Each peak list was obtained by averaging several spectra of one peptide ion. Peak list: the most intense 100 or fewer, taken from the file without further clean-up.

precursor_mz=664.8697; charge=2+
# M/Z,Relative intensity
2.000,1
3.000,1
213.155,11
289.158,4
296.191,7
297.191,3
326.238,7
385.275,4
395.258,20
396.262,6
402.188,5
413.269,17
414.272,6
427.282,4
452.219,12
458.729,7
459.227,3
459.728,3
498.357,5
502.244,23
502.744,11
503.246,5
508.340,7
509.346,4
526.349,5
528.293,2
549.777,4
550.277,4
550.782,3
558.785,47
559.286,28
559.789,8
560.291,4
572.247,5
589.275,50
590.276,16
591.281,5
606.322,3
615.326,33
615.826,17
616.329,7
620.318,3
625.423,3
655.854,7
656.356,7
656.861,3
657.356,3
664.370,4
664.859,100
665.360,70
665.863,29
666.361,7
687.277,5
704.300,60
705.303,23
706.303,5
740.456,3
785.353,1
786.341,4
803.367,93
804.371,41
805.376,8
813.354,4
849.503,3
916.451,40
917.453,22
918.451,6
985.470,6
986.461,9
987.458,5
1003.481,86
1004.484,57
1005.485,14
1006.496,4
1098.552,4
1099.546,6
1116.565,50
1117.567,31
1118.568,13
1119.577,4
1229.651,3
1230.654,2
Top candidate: VLLSIVDHYNR, firm
Modifications: none
Elemental formula: C60H97N17O17
Matched intensity: 98%
Fragment matches: 213.155 b2; 289.158 y2; 326.238 b3; 385.275 a4; 395.258 b4-H2O; 396.262 b4-H2O isotope; 402.188 y6++; 413.269 b4; 414.272 b4 isotope; 427.282 int(LLSI); 452.219 y3; 458.729 y7++; 459.227 y7++ isotope; 459.728 y7++ 2nd isotope; 498.357 a5; 502.244 y8++; 502.744 y8++ isotope; 503.246 y8++ 2nd isotope; 508.340 b5-H2O; 509.346 b5-H2O isotope; 526.349 b5; 549.777 y9-H2O++; 550.277 y9-NH3++; 550.782 y9-NH3++ isotope; 558.785 y9++; 559.286 y9++ isotope; 559.789 y9++ 2nd isotope; 560.291 y9++ 3rd isotope; 572.247 y4-NH3; 589.275 y4; 590.276 y4 isotope; 591.281 y4 2nd isotope; 606.322 y10-H2O++; 615.326 y10++; 615.826 y10++ isotope; 616.329 y10++ 2nd isotope; 625.423 b6; 655.854 parent-H2O++; 656.356 parent-H2O++ isotope; 656.861 parent-H2O++ 2nd isotope; 657.356 parent-H2O++ 3rd isotope; 664.859 parent++; 665.360 parent++ isotope; 665.863 parent++ 2nd isotope; 666.361 parent++ 3rd isotope; 687.277 y5-NH3; 704.300 y5; 705.303 y5 isotope; 706.303 y5 2nd isotope; 785.353 y6-H2O; 786.341 y6-NH3; 803.367 y6; 804.371 y6 isotope; 805.376 y6 2nd isotope; 916.451 y7; 917.453 y7 isotope; 918.451 y7 2nd isotope; 985.470 y8-H2O; 986.461 y8-NH3; 987.458 y8-NH3 isotope; 1003.481 y8; 1004.484 y8 isotope; 1005.485 y8 2nd isotope; 1006.496 y8 3rd isotope; 1098.552 y9-H2O; 1099.546 y9-NH3; 1116.565 y9; 1117.567 y9 isotope; 1118.568 y9 2nd isotope; 1119.577 y9 3rd isotope; 1229.651 y10; 1230.654 y10 isotope

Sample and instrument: The sample was obtained from Zea mays. Tandem mass spectra were obtained by CID.